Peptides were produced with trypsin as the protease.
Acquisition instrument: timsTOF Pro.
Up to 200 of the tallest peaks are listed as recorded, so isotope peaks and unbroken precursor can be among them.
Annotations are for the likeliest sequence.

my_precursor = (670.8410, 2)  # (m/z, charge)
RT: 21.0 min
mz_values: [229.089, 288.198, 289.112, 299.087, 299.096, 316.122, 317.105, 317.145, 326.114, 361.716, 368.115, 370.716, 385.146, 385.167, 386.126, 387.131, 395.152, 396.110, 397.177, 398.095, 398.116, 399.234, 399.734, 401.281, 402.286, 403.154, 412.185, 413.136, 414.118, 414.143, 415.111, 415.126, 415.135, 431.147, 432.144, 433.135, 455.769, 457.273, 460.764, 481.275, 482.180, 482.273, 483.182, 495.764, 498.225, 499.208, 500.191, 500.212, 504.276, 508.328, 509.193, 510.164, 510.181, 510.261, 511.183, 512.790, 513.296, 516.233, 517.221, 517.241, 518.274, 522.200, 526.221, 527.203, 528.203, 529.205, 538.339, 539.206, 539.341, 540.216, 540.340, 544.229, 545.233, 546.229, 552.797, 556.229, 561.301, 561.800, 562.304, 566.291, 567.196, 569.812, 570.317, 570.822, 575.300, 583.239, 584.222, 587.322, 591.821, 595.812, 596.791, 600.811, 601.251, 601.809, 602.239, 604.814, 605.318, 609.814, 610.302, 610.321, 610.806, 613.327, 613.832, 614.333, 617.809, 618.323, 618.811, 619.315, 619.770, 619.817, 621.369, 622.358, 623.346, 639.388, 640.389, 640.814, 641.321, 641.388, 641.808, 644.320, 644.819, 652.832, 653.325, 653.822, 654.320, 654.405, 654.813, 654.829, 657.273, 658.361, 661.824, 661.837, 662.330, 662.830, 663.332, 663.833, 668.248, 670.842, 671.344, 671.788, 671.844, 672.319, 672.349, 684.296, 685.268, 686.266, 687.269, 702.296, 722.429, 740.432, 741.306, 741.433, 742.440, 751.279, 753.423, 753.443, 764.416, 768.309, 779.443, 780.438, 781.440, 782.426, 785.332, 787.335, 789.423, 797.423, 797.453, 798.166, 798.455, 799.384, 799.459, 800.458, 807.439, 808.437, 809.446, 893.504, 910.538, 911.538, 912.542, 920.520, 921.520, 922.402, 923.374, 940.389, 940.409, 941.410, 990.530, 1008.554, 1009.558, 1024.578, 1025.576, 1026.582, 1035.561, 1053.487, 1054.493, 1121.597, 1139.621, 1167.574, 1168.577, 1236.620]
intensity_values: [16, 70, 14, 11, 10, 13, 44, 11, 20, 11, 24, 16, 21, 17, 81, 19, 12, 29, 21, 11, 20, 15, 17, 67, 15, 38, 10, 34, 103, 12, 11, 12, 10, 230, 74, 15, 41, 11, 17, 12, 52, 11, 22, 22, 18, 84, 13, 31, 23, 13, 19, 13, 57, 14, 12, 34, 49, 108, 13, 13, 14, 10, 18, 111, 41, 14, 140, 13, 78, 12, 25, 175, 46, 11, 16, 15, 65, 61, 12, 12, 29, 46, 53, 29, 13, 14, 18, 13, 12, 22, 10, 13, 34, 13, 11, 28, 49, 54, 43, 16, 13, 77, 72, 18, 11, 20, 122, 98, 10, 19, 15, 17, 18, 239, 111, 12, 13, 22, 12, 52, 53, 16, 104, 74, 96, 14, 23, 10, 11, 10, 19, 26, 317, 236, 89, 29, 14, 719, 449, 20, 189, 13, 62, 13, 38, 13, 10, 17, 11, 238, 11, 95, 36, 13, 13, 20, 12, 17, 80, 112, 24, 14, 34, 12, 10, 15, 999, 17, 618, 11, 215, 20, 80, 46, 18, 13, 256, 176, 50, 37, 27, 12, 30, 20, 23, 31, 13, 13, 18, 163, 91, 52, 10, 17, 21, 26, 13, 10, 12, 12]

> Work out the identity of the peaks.
288.198 is y(2) +LR; 401.281 is y(3) +L; 538.339 is y(4) +H; 639.388 is y(5) +T; 740.432 is y(6) +T; 370.716 is y(6)²⁺; 797.453 is y(7) +G; 399.234 is y(7)²⁺; 910.538 is y(8) +L; 455.769 is y(8)²⁺; 1024.578 is y(9) +N; 512.790 is y(9)²⁺; 569.812 is y(10)²⁺ +N; 613.327 is y(11)²⁺ +S; 317.105 is b(3) +DSN; 431.147 is b(4) +N; 544.229 is b(5) +L; 601.251 is b(6) +G; 702.296 is b(7) +T; 940.409 is b(9) +TH; 1053.487 is b(10) +L; 621.369 is y(5)-H2O; 622.358 is y(5)-NH3; 722.429 is y(6)-H2O; 361.716 is y(6)-H2O²⁺; 779.443 is y(7)-H2O; 893.504 is y(8)-NH3; 504.276 is y(9)-NH3²⁺; 1121.597 is y(10)-NH3; 561.301 is y(10)-NH3²⁺; 604.814 is y(11)-NH3²⁺; 299.096 is b(3)-H2O; 413.136 is b(4)-H2O; 414.118 is b(4)-NH3; 526.221 is b(5)-H2O; 527.203 is b(5)-NH3; 583.239 is b(6)-H2O; 584.222 is b(6)-NH3; 685.268 is b(7)-NH3; 785.332 is b(8)-H2O; 923.374 is b(9)-NH3; 289.112 is a(3); 403.154 is a(4); 516.233 is a(5); 661.837 is precursor-H2O²⁺; 662.330 is precursor-NH3²⁺; 670.842 is precursor²⁺; 229.089 is int NN; 316.122 is int SNN; 397.177 is int GTTH; 402.286 is y(3) M+1; 414.143 is b(4)-H2O M+1; 517.241 is a(5) M+1; 528.203 is b(5)-NH3 M+1; 529.205 is b(5)-NH3 M+2; 539.341 is y(4) M+1; 540.340 is y(4) M+2; 545.233 is b(5) M+1; 561.800 is y(10)-NH3²⁺ M+1; 562.304 is y(10)-NH3²⁺ M+2; 570.317 is y(10)²⁺ M+1; 570.822 is y(10)²⁺ M+2; 613.832 is y(11)²⁺ M+1; 614.333 is y(11)²⁺ M+2; 640.389 is y(5) M+1; 641.388 is y(5) M+2; 662.830 is precursor-NH3²⁺ M+1; 663.332 is precursor-NH3²⁺ M+2; 663.833 is precursor-NH3²⁺ M+3; 671.344 is precursor²⁺ M+1; 671.844 is precursor²⁺ M+2; 672.349 is precursor²⁺ M+3; 686.266 is b(7)-NH3 M+1; 687.269 is b(7)-NH3 M+2; 741.433 is y(6) M+1; 742.440 is y(6) M+2; 798.455 is y(7) M+1; 799.459 is y(7) M+2; 800.458 is y(7) M+3; 911.538 is y(8) M+1; 912.542 is y(8) M+2; 1025.576 is y(9) M+1; 1026.582 is y(9) M+2; 1054.493 is b(10) M+1

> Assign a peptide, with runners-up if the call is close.
DSNNLGTTHLLR
Assignment confidence: 99%
Next best: -

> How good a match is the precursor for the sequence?
We calculate m/z 670.8495, so the error is -12.7 ppm.

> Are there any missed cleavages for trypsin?
No site was missed.

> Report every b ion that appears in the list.
b3, b4, b5, b6, b7, b9 and b10.